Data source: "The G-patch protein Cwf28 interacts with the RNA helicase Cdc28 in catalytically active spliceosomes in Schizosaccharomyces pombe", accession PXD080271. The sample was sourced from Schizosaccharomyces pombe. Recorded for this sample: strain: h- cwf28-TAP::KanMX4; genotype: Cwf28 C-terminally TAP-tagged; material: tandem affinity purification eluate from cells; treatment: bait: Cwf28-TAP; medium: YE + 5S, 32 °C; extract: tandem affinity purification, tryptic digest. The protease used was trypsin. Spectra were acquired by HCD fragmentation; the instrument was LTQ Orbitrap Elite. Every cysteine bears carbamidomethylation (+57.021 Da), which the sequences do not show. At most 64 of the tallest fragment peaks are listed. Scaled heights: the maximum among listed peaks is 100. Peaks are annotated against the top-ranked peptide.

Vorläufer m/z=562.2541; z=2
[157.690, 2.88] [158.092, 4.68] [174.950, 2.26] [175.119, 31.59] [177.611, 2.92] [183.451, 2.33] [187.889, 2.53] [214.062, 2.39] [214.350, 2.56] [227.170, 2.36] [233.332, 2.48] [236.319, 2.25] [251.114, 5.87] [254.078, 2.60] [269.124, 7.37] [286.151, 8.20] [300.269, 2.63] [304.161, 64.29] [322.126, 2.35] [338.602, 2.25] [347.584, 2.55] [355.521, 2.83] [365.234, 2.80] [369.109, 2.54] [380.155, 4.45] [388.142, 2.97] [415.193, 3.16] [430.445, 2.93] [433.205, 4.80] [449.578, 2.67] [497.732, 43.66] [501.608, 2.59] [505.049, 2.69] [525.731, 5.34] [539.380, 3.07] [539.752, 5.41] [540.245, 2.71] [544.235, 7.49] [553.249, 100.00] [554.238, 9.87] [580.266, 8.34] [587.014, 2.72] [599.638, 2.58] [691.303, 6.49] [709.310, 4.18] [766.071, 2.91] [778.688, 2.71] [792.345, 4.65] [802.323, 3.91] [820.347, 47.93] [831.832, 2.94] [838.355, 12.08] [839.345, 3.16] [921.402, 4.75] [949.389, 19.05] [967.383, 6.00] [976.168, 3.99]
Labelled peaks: 175.119 = y1 | 304.161 = y2 | 433.205 = y3 | 580.266 = y4 | 709.310 = y5 | 838.355 = y6 | 497.732 = y7²⁺ | 286.151 = b2 | 415.193 = b3 | 544.235 = b4 | 691.303 = b5 | 820.347 = b6 | 949.389 = b7 | 158.092 = y1-NH3 | 269.124 = b2-NH3 | 792.345 = a6 | 553.249 = prec-H2O²⁺
Top candidate: EREEFEER
Posterior probability: 0.99
Mods: none
Elemental formula: C46H70N14O19
Calculated mass: 1122.4942 Da
Precursor error: -0.5 ppm
Protein match: Pre-mRNA-splicing factor ATP-dependent RNA helicase-like protein cdc28 (cdc28, Q10752)
Stretches of unproven order: none